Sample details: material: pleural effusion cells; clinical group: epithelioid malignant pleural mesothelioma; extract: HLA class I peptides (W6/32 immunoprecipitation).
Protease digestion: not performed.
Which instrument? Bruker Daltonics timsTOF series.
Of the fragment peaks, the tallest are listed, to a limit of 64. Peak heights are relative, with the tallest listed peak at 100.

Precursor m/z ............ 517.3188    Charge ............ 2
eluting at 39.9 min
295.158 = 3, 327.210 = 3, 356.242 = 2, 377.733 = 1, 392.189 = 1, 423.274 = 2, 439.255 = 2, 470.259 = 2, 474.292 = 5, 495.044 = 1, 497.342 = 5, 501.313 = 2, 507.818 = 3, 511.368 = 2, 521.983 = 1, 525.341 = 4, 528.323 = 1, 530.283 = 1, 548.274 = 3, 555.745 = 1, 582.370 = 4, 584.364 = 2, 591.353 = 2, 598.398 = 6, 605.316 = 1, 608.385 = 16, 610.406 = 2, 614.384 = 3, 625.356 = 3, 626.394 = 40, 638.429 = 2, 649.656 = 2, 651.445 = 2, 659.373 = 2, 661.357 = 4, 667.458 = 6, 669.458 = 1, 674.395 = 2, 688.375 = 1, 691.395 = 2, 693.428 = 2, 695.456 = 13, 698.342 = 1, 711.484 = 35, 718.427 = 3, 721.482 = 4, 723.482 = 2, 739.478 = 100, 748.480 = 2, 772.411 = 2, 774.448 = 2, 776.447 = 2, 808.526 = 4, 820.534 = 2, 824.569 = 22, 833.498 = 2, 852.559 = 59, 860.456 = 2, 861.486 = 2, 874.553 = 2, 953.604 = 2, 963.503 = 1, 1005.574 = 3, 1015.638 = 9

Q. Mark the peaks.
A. {"y_2": 295.16, "b_3": 327.21, "b_5": 525.34, "b_6": 626.39, "b_7": 739.48, "b_8": 852.56, "b_6-H2O": 608.39, "a_6": 598.40, "a_7": 711.48, "a_8": 824.57}

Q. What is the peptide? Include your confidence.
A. AVRVVTLLY - very strong

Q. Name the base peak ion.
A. Ion b_7 is the peak at m/z 739.478: the first 7 residues (AVRVVTL), charge 1+.

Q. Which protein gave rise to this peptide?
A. Nucleotide exchange factor SIL1 (SIL1, Q9H173), residues 329 to 337.

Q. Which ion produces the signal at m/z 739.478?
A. The peak at m/z 739.478 comes from b_7, that is, the first 7 residues (AVRVVTL), charge 1+.